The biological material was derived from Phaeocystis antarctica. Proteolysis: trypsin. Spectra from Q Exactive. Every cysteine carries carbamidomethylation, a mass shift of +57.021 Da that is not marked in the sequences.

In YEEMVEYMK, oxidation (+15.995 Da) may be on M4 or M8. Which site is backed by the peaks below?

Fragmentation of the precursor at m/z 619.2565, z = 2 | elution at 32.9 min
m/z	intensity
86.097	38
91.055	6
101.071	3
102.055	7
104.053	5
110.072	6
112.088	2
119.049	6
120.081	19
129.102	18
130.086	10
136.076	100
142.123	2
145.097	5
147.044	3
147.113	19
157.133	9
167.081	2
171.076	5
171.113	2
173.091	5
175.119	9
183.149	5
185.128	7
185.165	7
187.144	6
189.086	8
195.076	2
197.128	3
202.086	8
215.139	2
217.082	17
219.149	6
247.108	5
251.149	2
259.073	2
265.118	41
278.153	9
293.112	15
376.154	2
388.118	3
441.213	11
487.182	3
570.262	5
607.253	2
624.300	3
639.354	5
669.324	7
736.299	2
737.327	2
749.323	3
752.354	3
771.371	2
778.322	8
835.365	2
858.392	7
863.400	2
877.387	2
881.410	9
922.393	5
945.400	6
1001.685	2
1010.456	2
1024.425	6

Fits M4, not M8: y2 at 278.153, y3 at 441.213 and y5 at 669.324. M4 is the site: YEEM[Oxidation]VEYMK.

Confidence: 99%
Peak annotations: 136.076 Imm-Y | 265.118 a2 | 147.113 y1 | 129.102 y1-H2O | 293.112 b2 | 441.213 y3 | 130.086 y1-NH3 | 881.410 y7-CH4SO | 278.153 y2 | 669.324 y5 | 102.055 Imm-E | 945.400 y7 | 570.262 y4 | 104.053 Imm-M | 376.154 int. EM[Oxidation]V